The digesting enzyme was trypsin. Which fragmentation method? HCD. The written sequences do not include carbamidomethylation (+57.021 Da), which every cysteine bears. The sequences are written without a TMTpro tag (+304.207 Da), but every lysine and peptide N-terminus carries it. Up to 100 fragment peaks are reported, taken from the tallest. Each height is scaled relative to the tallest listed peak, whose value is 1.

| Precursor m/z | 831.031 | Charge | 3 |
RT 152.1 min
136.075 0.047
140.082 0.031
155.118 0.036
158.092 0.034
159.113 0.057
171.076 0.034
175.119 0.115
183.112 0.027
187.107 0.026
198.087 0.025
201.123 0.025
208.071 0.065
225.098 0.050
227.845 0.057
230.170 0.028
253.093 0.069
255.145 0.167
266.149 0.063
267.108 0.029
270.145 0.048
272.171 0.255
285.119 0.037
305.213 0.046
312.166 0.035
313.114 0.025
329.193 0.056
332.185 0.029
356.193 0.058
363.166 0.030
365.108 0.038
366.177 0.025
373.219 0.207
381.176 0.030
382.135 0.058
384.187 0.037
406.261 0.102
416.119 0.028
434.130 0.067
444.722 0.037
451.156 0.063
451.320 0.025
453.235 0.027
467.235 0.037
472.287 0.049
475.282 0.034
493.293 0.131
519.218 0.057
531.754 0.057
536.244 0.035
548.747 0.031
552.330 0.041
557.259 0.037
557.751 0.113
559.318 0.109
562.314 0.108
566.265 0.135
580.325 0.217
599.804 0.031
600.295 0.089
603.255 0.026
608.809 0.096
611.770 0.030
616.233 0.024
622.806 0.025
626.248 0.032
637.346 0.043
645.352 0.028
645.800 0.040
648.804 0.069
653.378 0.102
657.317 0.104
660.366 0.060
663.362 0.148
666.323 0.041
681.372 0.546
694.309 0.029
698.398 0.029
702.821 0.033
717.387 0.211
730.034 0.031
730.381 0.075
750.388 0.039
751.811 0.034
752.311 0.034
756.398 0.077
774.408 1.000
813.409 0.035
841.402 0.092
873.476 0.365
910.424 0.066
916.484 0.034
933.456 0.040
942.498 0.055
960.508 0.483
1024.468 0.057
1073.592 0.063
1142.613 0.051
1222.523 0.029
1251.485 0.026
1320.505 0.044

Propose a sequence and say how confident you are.
TSSTCS[Phospho]NES[Phospho]LSVGGTSVTPR
Reliability: 95%
Also possible: none in contention

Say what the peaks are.
158.092 [y1-NH3] | 159.113 [int SV-CO] | 175.119 [y1] | 183.112 [int LS-H2O] | 187.107 [int SV] | 201.123 [int LS] | 255.145 [y2-NH3] | 272.171 [y2] | 305.213 [whole tag] | 356.193 [y3-NH3] | 373.219 [y3] | 406.261 [b1] | 472.287 [y4] | 475.282 [b2-H2O] | 493.293 [b2] | 552.330 [a3] | 559.318 [y5] | 562.314 [b3-H2O] | 580.325 [b3] | 653.378 [a4] | 660.366 [y6] | 663.362 [b4-H2O] | 681.372 [b4] | 717.387 [y7] | 756.398 [y8-H2O] | 774.408 [y8] | 813.409 [a5] | 841.402 [b5] | 873.476 [y9] | 910.424 [b6-H3PO4] | 942.498 [y10-H2O] | 960.508 [y10] | 1024.468 [b7-H3PO4] | 1073.592 [y11] | 1142.613 [y12-H3PO4] | 1251.485 [b8] | 1320.505 [b9-H3PO4]

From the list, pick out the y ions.
y1, y2, y3, y4, y5, y6, y7, y8, y9, y10 and y11.